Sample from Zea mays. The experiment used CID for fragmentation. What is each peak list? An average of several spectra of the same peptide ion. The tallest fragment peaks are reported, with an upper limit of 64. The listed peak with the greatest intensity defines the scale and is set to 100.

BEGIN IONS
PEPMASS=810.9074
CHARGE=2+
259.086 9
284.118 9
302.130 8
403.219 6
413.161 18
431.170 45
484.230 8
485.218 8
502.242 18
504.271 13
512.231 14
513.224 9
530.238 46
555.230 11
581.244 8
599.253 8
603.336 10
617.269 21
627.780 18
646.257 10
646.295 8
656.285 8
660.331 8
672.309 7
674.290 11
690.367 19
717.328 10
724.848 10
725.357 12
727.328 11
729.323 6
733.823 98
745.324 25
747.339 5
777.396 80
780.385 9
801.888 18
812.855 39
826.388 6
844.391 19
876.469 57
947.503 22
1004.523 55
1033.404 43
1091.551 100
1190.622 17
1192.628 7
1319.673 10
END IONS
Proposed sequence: ATEEVSGAVSSVTVER (0.99)
Modified residues: none
Elemental formula: C66H113N19O28
Intensity explained: 71%
Marked peaks:
403.219 → y3 +VER
504.271 → y4 +T
603.336 → y5 +V
690.367 → y6 +S
777.396 → y7 +S
876.469 → y8 +V
947.503 → y9 +A
1004.523 → y10 +G
1091.551 → y11 +S
1190.622 → y12 +V
1319.673 → y13 +E
660.331 → y13^2
724.848 → y14^2 +E
302.130 → b3 +ATE
431.170 → b4 +E
530.238 → b5 +V
617.269 → b6 +S
674.290 → b7 +G
745.324 → b8 +A
844.391 → b9 +V
284.118 → b3-18
413.161 → b4-18
512.231 → b5-18
599.253 → b6-18
656.285 → b7-18
826.388 → b9-18
502.242 → a5
646.295 → a7
717.328 → a8
801.888 → precursor-18^2
259.086 → internal-EE
725.357 → y14^2 iso1